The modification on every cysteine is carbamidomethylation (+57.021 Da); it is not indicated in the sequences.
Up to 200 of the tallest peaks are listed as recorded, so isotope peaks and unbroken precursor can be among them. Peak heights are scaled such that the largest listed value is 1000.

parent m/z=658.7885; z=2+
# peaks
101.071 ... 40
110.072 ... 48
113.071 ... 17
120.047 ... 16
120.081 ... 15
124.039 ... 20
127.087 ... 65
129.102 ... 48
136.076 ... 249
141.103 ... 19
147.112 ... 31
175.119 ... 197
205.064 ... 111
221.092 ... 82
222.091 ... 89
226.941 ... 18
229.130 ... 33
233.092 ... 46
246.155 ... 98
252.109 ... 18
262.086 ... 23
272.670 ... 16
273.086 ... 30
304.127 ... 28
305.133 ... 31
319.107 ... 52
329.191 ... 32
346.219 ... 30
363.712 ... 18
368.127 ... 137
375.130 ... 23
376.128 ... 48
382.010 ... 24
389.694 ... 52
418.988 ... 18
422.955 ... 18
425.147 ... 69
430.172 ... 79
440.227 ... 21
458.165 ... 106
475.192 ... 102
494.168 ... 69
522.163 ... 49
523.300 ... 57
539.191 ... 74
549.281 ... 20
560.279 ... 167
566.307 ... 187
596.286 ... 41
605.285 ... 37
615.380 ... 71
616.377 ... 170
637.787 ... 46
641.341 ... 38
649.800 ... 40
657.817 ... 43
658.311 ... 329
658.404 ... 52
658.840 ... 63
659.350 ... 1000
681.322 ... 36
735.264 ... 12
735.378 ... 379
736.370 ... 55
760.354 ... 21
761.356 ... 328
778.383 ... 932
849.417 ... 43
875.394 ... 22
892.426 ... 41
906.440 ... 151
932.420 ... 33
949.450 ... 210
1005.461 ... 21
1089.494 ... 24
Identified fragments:
* 136.076 = imm. Y
* 175.119 = y1
* 205.064 = internal-GM[Oxidation]
* 221.092 = b2
* 262.086 = internal-GM[Oxidation]G
* 304.127 = b3-CH4SO
* 319.107 = internal-M[Oxidation]GN
* 329.191 = y2-NH3
* 346.219 = y2
* 368.127 = b3
* 376.128 = internal-GM[Oxidation]GN
* 389.694 = y6++
* 425.147 = b4
* 475.192 = b5-CH4SO
* 522.163 = b5-NH3
* 539.191 = b5
* 549.281 = y4-NH3
* 566.307 = y4
* 761.356 = y6-NH3
* 778.383 = y6
* 875.394 = y7-NH3
* 892.426 = y7
* 932.420 = y8-NH3
* 949.450 = y8
Top candidate: YGM[Oxidation]GNPDGYK[Carbamyl]R [high, 90%]
Share of listed intensity explained: 44%
Bonds covered: 7 of 10
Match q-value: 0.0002
Observed mass: 1315.562 Da
Residues the ladder does not order: Y1-G2, P6-D7, G8-Y9

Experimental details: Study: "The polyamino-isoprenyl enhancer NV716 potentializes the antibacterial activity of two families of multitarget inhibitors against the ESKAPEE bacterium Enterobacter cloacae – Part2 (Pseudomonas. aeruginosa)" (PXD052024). The sample comes from Pseudomonas aeruginosa BWHPSA046. The sample: strain: PAO1; material: total cell lysate; extract: streptavidin enrichment of desthiobiotin-clicked proteins. The sample was digested using trypsin. The data come from Q Exactive Plus. Note that fragments of known charge are reported as if singly charged.